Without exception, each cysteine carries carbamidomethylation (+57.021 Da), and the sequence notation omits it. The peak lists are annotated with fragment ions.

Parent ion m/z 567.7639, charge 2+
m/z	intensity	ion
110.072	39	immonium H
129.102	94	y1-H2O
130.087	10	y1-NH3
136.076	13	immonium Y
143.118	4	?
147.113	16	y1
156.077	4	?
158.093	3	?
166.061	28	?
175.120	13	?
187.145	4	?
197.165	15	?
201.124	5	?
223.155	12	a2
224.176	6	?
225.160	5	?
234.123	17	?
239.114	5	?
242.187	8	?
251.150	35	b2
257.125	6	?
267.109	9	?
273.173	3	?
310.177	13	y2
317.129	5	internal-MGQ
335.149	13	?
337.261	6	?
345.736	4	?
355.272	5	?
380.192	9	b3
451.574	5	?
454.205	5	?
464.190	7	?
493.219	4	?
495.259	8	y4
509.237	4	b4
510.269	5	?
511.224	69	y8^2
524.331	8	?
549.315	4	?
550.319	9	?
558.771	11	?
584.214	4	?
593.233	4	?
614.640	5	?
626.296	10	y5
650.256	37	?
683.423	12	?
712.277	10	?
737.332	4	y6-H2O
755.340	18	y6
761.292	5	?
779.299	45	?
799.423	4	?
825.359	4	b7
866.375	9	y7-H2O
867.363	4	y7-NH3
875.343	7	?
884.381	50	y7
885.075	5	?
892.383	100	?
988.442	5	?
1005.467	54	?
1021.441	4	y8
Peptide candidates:
1. IHEEMGQYK: 99%
Modifications: none | Elemental formula: C49H75N13O16S | Monoisotopic mass: 1133.5175 Da | Precursor mass error: -3.8 ppm | Intensity explained: 46% | Backbone bonds with an ion: 7 of 8 | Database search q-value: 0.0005 | Order taken from the database: G6-Q7

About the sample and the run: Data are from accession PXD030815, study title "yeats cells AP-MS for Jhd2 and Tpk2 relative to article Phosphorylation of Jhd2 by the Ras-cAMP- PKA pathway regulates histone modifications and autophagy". Derived from Saccharomyces cerevisiae. Conditions of this sample: material: affinity-purified protein complexes from cell lysate; medium: YPD rich medium; time: grown to OD600 1.0; extract: anti-FLAG or IgG bead affinity purification, on-bead trypsin digest. The peptides come from proteins digested with trypsin. Spectra were recorded on Q Exactive HF using HCD fragmentation.